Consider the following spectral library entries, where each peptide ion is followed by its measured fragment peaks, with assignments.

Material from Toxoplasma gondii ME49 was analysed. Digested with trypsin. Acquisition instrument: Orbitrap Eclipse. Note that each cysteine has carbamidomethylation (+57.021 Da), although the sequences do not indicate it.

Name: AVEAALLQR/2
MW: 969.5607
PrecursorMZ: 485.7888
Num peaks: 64
84.044 4 immonium E-H2O
84.081 3
86.096 22 immonium L/I
101.071 2 immonium Q
102.055 5 immonium E
104.053 4
110.071 4
116.071 3
120.081 7
129.102 4
136.076 4
143.118 70 a2
147.113 2
155.082 2
157.134 2
169.134 2
171.113 31 b2
173.092 3 int EA-CO
175.119 11 y1
181.520 4
183.077 2 int EA-H2O
187.145 2
197.129 2
199.181 2
201.087 3 int EA
201.124 3 int VE-CO
226.118 2
229.119 3 int VE
237.124 11
242.151 2 int LQ
265.119 2
272.125 2 int EAA
272.171 3
286.152 5 y2-NH3
300.156 10 b3
303.178 10 y2
339.203 3
343.163 2
363.730 2
367.198 4
371.194 4 b4
371.709 3
385.210 2 int EAAL
398.242 2
399.239 5 y3-NH3
416.263 24 y3
420.235 5
442.231 3 b5
522.272 2
529.347 21 y4
550.292 3
555.312 2 b6
600.384 31 y5
635.357 2
642.395 7
671.421 50 y6
706.394 7
713.412 2
742.411 14
782.451 8 y7-H2O
783.435 2 y7-NH3
800.463 100 y7
839.465 4
899.539 2 y8
Posterior probability: 99%

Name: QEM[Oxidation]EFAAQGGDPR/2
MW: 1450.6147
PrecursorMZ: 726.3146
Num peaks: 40
93.126 2
96.242 1
110.071 3
122.268 2
129.101 8
137.185 2
147.112 3
175.119 6 y1
181.497 9
202.082 3
231.114 3
240.098 5 b2-H2O
258.110 3 b2
272.172 100 y2
277.086 8 int EM[Oxidation]
388.117 16 b3-NH3
501.243 6 y5
517.159 16 b4-NH3
563.298 5
580.778 6
595.244 4
629.302 6 y6
646.224 3
664.235 6 b5-NH3
685.312 3
700.342 13 y7
709.402 32
717.310 8 prec-H2O 2+
771.376 17 y8
822.488 11
918.445 12 y9
921.552 4
934.436 4
1022.599 5
1047.490 6 y10
1098.452 12
1130.528 4 y11-CH4SO
1160.544 20
1162.449 11 b11-H2O
1228.479 4
Posterior probability: 99%